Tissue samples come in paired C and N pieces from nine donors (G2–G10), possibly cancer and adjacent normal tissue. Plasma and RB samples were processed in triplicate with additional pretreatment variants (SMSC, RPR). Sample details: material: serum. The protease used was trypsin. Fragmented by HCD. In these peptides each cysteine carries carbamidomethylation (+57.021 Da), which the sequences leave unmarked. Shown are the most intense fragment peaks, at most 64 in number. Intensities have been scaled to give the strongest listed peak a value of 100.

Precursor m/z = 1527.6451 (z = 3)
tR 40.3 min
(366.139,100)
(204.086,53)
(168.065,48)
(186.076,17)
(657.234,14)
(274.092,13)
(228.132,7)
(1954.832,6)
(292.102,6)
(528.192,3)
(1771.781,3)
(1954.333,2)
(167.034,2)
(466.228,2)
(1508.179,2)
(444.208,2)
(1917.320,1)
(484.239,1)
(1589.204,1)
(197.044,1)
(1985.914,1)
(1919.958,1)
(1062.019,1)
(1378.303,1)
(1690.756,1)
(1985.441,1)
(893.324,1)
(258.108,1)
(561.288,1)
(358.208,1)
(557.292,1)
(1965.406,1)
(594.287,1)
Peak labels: y3 +PNK 358.208 | b4 444.208 | b5 +I 557.292 | HexNAc-2H2O 168.065 | HexNAc-H2O 186.076 | HexNAc 204.086 | HexHexNAc 366.139 | Hex2HexNAc 528.192 | Y1 2+ 1062.019 | Y0 1919.958 | int(VQ) 228.132 | int(QE) 258.108
Top hit: SVQEIQATFFYFTPNK, glycosylated (about 2661 Da of glycan, composition uncertain)
Confidence: very likely, 90%
Neutral mass: 4579.913 Da